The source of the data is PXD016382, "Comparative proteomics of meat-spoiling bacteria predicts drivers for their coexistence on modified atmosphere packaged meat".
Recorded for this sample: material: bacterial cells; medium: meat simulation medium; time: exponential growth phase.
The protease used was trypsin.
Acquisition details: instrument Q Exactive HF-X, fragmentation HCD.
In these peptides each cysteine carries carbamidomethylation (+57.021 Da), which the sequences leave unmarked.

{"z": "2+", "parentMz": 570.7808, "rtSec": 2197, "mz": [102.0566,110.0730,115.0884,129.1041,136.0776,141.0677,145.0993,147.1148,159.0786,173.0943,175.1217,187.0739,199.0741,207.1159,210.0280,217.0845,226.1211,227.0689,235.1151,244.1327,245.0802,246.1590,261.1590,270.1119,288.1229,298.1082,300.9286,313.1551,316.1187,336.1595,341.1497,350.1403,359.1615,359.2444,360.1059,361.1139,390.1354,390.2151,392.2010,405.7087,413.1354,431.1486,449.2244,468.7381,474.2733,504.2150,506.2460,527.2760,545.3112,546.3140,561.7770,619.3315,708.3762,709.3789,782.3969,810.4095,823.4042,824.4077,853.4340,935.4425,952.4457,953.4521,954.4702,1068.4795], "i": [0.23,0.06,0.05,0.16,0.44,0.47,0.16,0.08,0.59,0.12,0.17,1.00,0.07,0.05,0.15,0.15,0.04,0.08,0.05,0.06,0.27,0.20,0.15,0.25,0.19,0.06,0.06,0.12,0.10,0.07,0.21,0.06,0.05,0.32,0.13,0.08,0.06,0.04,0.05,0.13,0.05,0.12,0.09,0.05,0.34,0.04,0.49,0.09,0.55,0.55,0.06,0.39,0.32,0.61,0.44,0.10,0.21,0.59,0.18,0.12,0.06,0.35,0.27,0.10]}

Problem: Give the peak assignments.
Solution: 187.0739 is b2 | 159.0786 is a2 | 506.2460 is y5 | 136.0776 is imm Y | 782.3969 is y7 | 619.3315 is y6 | 270.1119 is b3-H2O | 102.0566 is imm E | 341.1497 is b4-H2O | 288.1229 is b3 | 853.4340 is y8 | 129.1041 is y1-H2O | 261.1590 is y2 | 449.2244 is y4 | 147.1148 is y1 | 336.1595 is int. TAY | 244.1327 is y2-NH3 | 561.7770 is p-H2O++ | 359.1615 is b4 | 468.7381 is y9-H2O++ | 392.2010 is y3 | 504.2150 is b5-H2O

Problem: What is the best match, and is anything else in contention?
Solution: GETAYLGGMNK
Confidence in the match: almost certain
Next best: -
Probable co-eluting peptide: ADEDYADIAR [z=2] - 175.1217 is y1 | 246.1590 is y2 | 316.1187 is b3 | 359.2444 is y3 | 431.1486 is b4 | 474.2733 is y4 | 545.3112 is y5 | 708.3762 is y6 | 823.4042 is y7 | 952.4457 is y8